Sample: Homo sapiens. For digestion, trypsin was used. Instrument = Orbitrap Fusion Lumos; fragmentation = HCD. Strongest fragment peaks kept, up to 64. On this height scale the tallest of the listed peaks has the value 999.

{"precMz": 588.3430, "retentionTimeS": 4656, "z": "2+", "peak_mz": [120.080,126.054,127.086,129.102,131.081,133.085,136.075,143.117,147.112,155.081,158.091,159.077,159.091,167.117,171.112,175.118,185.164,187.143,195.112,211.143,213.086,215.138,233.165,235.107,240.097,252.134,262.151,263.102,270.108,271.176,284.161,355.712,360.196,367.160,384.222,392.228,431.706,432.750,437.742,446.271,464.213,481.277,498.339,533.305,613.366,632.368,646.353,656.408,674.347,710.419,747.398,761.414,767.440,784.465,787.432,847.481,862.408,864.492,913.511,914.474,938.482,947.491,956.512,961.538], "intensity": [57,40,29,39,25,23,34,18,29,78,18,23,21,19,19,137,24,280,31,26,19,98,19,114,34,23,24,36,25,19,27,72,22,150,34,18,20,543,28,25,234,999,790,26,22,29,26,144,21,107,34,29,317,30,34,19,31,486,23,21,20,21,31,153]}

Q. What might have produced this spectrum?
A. TLPPGPDPLLR
How sure: 0.99

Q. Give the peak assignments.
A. internal PG-CO (127.086), internal PG (155.081), y1-NH3+ (158.091), internal PP-CO (167.117), y1+ (175.118), a2+ (187.143), internal PP (195.112), internal LP (211.143), internal PD (213.086), b2+ (215.138), internal PPG (252.134), internal GPD (270.108), y2-NH3+ (271.176), y6++ (355.712), internal PGPD (367.160), y7++ (384.222), y8++ (432.750), internal PPGPD (464.213), y9++ (481.277), y4+ (498.339), y5+ (613.366), y6+ (710.419), y7+ (767.440), y8+ (864.492), y9+ (961.538)

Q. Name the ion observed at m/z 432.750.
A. The peak at m/z 432.750 is assigned to y8++, which represents the last 8 residues (PGPDPLLR), charge 2+.